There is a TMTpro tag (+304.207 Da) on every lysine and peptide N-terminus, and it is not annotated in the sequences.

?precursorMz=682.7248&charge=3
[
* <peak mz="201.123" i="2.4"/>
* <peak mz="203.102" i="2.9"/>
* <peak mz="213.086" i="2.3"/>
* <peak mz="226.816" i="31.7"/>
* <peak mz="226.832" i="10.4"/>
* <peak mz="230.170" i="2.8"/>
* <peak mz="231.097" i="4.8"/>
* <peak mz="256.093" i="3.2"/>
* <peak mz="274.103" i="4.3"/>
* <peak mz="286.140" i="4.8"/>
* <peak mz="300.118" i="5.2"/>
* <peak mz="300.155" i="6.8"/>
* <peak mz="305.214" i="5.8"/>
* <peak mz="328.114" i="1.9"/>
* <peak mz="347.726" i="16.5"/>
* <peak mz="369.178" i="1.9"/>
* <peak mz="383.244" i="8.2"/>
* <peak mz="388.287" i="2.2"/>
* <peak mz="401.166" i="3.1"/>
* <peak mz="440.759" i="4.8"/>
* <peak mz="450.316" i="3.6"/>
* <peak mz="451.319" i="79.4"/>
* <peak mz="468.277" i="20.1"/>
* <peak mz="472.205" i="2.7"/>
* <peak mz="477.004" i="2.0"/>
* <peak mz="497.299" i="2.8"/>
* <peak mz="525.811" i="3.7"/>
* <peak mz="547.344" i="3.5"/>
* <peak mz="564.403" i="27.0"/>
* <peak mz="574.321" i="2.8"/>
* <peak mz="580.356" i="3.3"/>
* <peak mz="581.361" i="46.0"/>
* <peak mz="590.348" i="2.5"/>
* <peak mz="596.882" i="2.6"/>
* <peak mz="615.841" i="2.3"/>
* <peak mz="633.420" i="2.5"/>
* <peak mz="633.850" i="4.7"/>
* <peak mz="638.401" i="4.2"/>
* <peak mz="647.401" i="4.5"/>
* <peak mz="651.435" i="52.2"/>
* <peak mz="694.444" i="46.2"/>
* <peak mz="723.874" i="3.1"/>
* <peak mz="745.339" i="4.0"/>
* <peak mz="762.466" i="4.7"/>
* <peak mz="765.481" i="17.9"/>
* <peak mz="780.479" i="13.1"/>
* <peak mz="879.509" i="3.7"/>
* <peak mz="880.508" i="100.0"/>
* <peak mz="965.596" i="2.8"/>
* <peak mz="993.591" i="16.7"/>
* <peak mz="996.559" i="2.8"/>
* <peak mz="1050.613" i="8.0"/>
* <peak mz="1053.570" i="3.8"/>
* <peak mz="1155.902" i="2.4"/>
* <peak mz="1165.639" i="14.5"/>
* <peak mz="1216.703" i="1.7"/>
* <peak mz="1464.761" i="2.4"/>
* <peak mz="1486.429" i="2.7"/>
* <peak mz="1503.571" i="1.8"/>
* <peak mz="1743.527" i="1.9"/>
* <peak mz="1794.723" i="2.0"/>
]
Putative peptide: YLLADLGDTESLK, firm
PTMs: only the fixed ones
Molecular formula: C80[13C]14H154N16[15N]4O29
Calculated monoisotopic mass: 2045.1542 Da
Error: -0.8 ppm
Matched intensity: 76%
Bond coverage: 12 of 12
Protein: Putative short-chain dehydrogenase/reductase (Bd0506, Q6MQG2)
Taxon: Bdellovibrio bacteriovorus
Stretches of unproven order: none
Interpreted peaks:
[
* <peak mz="201.123" i="2.4"/> "int. SL"
* <peak mz="203.102" i="2.9"/> "int. TE-CO"
* <peak mz="213.086" i="2.3"/> "int. TE-H2O"
* <peak mz="226.816" i="31.7"/> "unassigned"
* <peak mz="226.832" i="10.4"/> "unassigned"
* <peak mz="230.170" i="2.8"/> "unassigned"
* <peak mz="231.097" i="4.8"/> "int. TE"
* <peak mz="256.093" i="3.2"/> "int. GDT-H2O"
* <peak mz="274.103" i="4.3"/> "int. GDT"
* <peak mz="286.140" i="4.8"/> "int. DLG"
* <peak mz="300.118" i="5.2"/> "unassigned"
* <peak mz="300.155" i="6.8"/> "int. LAD"
* <peak mz="305.214" i="5.8"/> "whole tag"
* <peak mz="328.114" i="1.9"/> "unassigned"
* <peak mz="347.726" i="16.5"/> "unassigned"
* <peak mz="369.178" i="1.9"/> "unassigned"
* <peak mz="383.244" i="8.2"/> "unassigned"
* <peak mz="388.287" i="2.2"/> "unassigned"
* <peak mz="401.166" i="3.1"/> "int. DLGD"
* <peak mz="440.759" i="4.8"/> "unassigned"
* <peak mz="450.316" i="3.6"/> "unassigned"
* <peak mz="451.319" i="79.4"/> "y1"
* <peak mz="468.277" i="20.1"/> "b1"
* <peak mz="472.205" i="2.7"/> "unassigned"
* <peak mz="477.004" i="2.0"/> "unassigned"
* <peak mz="497.299" i="2.8"/> "unassigned"
* <peak mz="525.811" i="3.7"/> "unassigned"
* <peak mz="547.344" i="3.5"/> "unassigned"
* <peak mz="564.403" i="27.0"/> "y2"
* <peak mz="574.321" i="2.8"/> "unassigned"
* <peak mz="580.356" i="3.3"/> "unassigned"
* <peak mz="581.361" i="46.0"/> "b2"
* <peak mz="590.348" i="2.5"/> "unassigned"
* <peak mz="596.882" i="2.6"/> "unassigned"
* <peak mz="615.841" i="2.3"/> "unassigned"
* <peak mz="633.420" i="2.5"/> "y3-H2O"
* <peak mz="633.850" i="4.7"/> "unassigned"
* <peak mz="638.401" i="4.2"/> "unassigned"
* <peak mz="647.401" i="4.5"/> "unassigned"
* <peak mz="651.435" i="52.2"/> "y3"
* <peak mz="694.444" i="46.2"/> "b3"
* <peak mz="723.874" i="3.1"/> "unassigned"
* <peak mz="745.339" i="4.0"/> "unassigned"
* <peak mz="762.466" i="4.7"/> "y4-H2O"
* <peak mz="765.481" i="17.9"/> "b4"
* <peak mz="780.479" i="13.1"/> "y4"
* <peak mz="879.509" i="3.7"/> "unassigned"
* <peak mz="880.508" i="100.0"/> "b5"
* <peak mz="965.596" i="2.8"/> "a6"
* <peak mz="993.591" i="16.7"/> "b6"
* <peak mz="996.559" i="2.8"/> "y6"
* <peak mz="1050.613" i="8.0"/> "b7"
* <peak mz="1053.570" i="3.8"/> "y7"
* <peak mz="1155.902" i="2.4"/> "unassigned"
* <peak mz="1165.639" i="14.5"/> "b8"
* <peak mz="1216.703" i="1.7"/> "unassigned"
* <peak mz="1464.761" i="2.4"/> "b11-H2O"
* <peak mz="1486.429" i="2.7"/> "unassigned"
* <peak mz="1503.571" i="1.8"/> "unassigned"
* <peak mz="1743.527" i="1.9"/> "unassigned"
* <peak mz="1794.723" i="2.0"/> "unassigned"
]

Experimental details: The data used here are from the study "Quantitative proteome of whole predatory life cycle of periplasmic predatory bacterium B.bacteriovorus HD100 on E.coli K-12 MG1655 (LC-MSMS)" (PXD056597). Species sampled: Bdellovibrio bacteriovorus HD100. Sample conditions: strain: HD100 and K-12 MG1655; material: cell pellet; genotype: wild type; medium: Ca/HEPES buffer. The proteins underwent trypsin digestion. Mass spectrometer used: Orbitrap Fusion Lumos.